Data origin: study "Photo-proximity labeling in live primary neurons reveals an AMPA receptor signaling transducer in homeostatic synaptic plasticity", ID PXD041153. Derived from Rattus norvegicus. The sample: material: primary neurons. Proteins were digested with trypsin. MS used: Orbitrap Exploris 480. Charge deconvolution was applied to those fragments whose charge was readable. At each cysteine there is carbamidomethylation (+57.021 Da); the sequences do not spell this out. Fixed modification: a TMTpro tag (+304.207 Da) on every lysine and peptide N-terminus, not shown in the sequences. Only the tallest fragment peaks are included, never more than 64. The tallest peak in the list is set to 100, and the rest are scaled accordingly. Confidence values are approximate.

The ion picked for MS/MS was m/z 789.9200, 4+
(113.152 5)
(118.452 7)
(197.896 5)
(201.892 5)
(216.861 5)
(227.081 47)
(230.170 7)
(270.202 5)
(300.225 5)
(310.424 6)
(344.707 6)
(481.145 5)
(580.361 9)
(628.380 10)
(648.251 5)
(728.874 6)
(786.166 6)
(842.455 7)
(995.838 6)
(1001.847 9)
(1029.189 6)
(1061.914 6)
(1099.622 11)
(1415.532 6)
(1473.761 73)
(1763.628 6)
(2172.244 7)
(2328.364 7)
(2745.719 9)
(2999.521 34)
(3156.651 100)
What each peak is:
580.361  y(2)
628.380  y(5)++
842.455  y(9)++
1099.622  b(7)
1473.761  b(11)
728.874  b(11)-NH3++
3156.651  precursor
Peptide: RPEAVQNTSADPSEDQKDEK
Est. probability: 0.60
Neutral mass: 3155.651 Da